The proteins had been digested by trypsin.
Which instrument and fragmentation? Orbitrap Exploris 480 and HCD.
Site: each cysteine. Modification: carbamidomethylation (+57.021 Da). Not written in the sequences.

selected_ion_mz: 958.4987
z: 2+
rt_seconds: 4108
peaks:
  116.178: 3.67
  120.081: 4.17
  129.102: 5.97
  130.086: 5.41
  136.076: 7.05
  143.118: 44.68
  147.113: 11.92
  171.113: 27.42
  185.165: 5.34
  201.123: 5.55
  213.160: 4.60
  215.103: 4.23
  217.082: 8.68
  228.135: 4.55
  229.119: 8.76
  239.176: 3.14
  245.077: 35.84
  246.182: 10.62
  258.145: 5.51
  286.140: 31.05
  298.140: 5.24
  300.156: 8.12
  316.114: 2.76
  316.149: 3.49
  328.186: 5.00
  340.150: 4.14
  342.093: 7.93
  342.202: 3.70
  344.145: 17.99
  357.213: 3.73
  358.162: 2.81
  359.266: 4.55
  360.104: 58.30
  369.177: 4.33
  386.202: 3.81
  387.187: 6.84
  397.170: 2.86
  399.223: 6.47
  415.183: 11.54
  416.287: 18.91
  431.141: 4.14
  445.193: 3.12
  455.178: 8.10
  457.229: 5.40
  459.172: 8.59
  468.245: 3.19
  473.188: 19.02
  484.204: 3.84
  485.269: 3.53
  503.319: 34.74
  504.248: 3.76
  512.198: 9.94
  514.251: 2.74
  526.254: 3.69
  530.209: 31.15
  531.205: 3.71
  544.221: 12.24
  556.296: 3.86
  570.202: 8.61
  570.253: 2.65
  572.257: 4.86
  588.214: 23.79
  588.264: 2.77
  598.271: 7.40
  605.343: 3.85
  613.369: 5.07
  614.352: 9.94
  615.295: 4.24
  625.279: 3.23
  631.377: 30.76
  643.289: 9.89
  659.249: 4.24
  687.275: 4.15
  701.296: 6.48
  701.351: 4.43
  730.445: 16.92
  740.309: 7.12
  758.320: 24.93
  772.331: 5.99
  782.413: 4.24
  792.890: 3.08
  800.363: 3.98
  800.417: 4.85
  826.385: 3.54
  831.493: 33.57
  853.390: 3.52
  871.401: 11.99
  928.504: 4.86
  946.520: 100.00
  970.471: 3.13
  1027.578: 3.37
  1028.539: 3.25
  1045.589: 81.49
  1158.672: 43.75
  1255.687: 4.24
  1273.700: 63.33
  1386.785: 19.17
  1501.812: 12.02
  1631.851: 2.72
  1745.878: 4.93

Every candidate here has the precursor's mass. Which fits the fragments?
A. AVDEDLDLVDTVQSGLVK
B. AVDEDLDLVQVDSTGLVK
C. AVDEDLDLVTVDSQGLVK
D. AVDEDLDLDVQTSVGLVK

A

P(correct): 99%
Peaks accounted for:
mz,ion
129.102,y1-H2O+
130.086,y1-NH3+
143.118,a2+
147.113,y1+
171.113,b2+
185.165,internal LV-CO
201.123,internal TV
213.160,internal LV
215.103,internal VD
217.082,internal DT
228.135,internal VQ
229.119,internal DL
245.077,internal DE
246.182,y2+
258.145,a3+
286.140,b3+
298.140,internal VDT-H2O
316.149,internal VDT
328.186,internal DLV
340.150,internal EDL-H2O
342.093,internal DED-H2O
342.202,internal LDL
344.145,internal VDE
357.213,internal SGLV
358.162,internal EDL
359.266,y3+
360.104,internal DED
386.202,internal QSGL
387.187,a4+
397.170,b4-H2O+
415.183,b4+
416.287,y4+
457.229,internal DLDL
459.172,internal VDED
473.188,internal DEDL
503.319,y5+
512.198,b5-H2O+
530.209,b5+
613.369,y6-H2O+
614.352,y6-NH3+
615.295,a6+
625.279,b6-H2O+
631.377,y6+
643.289,b6+
730.445,y7+
740.309,b7-H2O+
758.320,b7+
831.493,y8+
853.390,b8-H2O+
871.401,b8+
928.504,y9-H2O+
946.520,y9+
970.471,b9+
1027.578,y10-H2O+
1045.589,y10+
1158.672,y11+
1255.687,y12-H2O+
1273.700,y12+
1386.785,y13+
1501.812,y14+
1745.878,y16+